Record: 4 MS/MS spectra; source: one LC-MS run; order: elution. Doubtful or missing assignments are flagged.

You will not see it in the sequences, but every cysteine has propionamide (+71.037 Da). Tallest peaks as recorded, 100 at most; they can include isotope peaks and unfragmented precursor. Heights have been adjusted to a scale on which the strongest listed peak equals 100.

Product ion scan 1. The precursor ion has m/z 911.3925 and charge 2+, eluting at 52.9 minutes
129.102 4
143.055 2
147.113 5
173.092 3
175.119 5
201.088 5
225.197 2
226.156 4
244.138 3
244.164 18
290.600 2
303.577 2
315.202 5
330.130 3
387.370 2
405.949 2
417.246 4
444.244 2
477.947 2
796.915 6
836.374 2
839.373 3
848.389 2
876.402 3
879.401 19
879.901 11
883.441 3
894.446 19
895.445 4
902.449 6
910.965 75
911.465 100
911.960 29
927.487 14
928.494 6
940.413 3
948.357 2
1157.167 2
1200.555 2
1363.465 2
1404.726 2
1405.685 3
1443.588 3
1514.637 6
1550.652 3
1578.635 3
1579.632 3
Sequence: AEEYEFLTPM[+15.9949]EEAPK, carrying a sodium ion in place of a proton (+21.982 Da) at an undetermined site - 90%
Measured neutral mass: 1820.770 Da
Peak annotations:
mz,ion
129.102,y1-H2O
147.113,y1
173.092,a2
201.088,b2
226.156,y2-H2O
244.164,y2
315.202,y3
330.130,b3
444.244,y4
839.373,y7
879.401,precursor-CH4SO^2
879.901,precursor-CH4SO^2 M+1
940.413,y8
1200.555,y10
1443.588,b12-CH4SO
1514.637,b13-CH4SO
1578.635,b13
1579.632,b13 M+1

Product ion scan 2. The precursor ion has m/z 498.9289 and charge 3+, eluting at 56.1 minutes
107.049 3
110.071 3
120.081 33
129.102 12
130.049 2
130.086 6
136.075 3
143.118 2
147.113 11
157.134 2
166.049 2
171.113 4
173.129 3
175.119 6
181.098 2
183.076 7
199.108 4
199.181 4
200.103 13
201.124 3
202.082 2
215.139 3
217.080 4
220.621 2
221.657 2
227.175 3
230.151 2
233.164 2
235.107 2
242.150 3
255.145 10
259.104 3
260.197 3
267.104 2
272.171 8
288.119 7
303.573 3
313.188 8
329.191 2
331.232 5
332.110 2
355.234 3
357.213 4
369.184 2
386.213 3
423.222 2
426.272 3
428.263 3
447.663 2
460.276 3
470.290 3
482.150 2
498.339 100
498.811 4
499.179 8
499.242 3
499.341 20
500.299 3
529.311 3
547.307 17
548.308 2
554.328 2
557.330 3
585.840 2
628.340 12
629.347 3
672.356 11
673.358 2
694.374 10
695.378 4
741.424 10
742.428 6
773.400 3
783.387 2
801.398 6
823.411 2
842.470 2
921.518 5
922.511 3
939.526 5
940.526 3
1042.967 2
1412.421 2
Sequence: KLDISDEFSEAIK - 99%
Modifications: none; Chemical formula: C66H107N15O24; Calculated mass: 1493.7613 Da; Matched intensity: 30%; Bond coverage: 9 of 12; Protein match: EH domain containing 4 (EHD4, E1BJV0); Protein's organism: Bos taurus; Measured neutral mass: 1493.765 Da; Stretches of unproven order: K1-D3, I4-S5
Peak annotations:
mz,ion
120.081,imm(F)
129.102,y1-H2O
130.086,y1-NH3
147.113,y1
260.197,y2
288.119,internal SEA
331.232,y3
332.110,internal SDE
357.213,b3
460.276,y4
547.307,y5
548.308,y5 M+1
557.330,b5
672.356,b6
673.358,b6 M+1
694.374,y6
695.378,y6 M+1
773.400,a7
783.387,b7-H2O
801.398,b7
823.411,y7

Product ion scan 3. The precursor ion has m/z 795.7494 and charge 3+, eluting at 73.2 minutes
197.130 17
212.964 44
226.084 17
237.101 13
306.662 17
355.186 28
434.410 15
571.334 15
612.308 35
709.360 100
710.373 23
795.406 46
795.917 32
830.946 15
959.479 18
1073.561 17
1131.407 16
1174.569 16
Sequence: LPQYQTDLLLTFNQPPPENR via the M+1 peak - 60%
Measured neutral mass: 2384.226 Da (M+1 peak)
Peak annotations:
mz,ion
355.186,y6^2
612.308,y5
709.360,y6
795.406,precursor^3
959.479,b8

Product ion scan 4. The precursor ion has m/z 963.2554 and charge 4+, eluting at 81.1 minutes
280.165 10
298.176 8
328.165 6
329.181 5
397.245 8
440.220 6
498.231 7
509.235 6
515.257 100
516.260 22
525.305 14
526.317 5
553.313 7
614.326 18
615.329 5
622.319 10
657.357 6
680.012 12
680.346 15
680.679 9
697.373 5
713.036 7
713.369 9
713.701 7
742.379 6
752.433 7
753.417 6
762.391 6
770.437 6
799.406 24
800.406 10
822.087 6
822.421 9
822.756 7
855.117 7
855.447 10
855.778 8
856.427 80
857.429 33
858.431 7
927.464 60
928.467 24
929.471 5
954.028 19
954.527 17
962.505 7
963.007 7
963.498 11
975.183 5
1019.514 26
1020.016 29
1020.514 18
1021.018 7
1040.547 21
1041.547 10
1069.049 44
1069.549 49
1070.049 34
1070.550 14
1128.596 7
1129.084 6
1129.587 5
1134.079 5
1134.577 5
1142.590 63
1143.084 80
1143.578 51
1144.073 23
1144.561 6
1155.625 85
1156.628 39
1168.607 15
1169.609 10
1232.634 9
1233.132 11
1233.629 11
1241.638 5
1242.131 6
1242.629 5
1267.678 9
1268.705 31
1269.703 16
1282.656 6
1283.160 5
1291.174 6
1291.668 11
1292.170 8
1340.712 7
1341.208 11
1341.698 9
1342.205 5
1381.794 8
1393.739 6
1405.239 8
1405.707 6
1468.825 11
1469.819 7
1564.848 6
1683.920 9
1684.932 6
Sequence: WPGVLPAGHVIHEPTSLMDVFPTVVQLAGGQVPQDR via the M+2 peak - 99%
Modifications: none; Chemical formula: C175H271N47O49S; Calculated mass: 3846.9879 Da; Matched intensity: 72%; Bond coverage: 16 of 35; Protein match: Sulfatase N-terminal domain-containing protein (LOC516494, A0ABI0NMJ8); Protein's organism: Bos taurus; Measured neutral mass: 3848.992 Da (M+2 peak); Stretches of unproven order: W1-L5, P6-E13, P14-T15, S16-D19, P22-T23, P33-R36
Peak annotations:
mz,ion
280.165,internal PTV-H2O
298.176,internal PTV
397.245,internal PTVV
498.231,y4-NH3
515.257,y4
516.260,y4 M+1
525.305,internal PTVVQ
553.313,b5
614.326,y5
615.329,y5 M+1
680.012,b19^3
680.346,b19^3 M+1
680.679,b19^3 M+2
697.373,b13^2
713.036,b20^3
713.369,b20^3 M+1
713.701,b20^3 M+2
742.379,y6
799.406,y7
800.406,y7 M+1
856.427,y8
857.429,y8 M+1
858.431,y8 M+2
927.464,y9
928.467,y9 M+1
929.471,y9 M+2
1019.514,b19^2
1020.016,b19^2 M+1
1020.514,b19^2 M+2
1021.018,b19^2 M+3
1040.547,y10
1041.547,y10 M+1
1069.049,b20^2
1069.549,b20^2 M+1
1070.049,b20^2 M+2
1070.550,b20^2 M+3
1129.084,y21^2
1129.587,y21^2 M+1
1142.590,b21^2
1143.084,b21^2 M+1
1143.578,b21^2 M+2
1144.073,b21^2 M+3
1168.607,y11
1169.609,y11 M+1
1232.634,b23-H2O^2
1233.132,b23-H2O^2 M+1
1233.629,b23-H2O^2 M+2
1241.638,b23^2
1242.131,b23^2 M+1
1242.629,b23^2 M+2
1267.678,y12
1291.174,b24^2
1291.668,b24^2 M+1
1292.170,b24^2 M+2
1340.712,b25^2
1341.208,b25^2 M+1
1341.698,b25^2 M+2
1342.205,b25^2 M+3
1393.739,b13
1564.848,y15

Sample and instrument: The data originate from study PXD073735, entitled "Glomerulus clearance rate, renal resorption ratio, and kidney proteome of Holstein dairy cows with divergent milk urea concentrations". The analysed material came from Bos taurus. Experimental condition: strain: German Holstein; material: kidney cortex and medulla; medium: total mixed ration, 15% crude protein. Protein cleavage by trypsin. MS used: Q Exactive HF.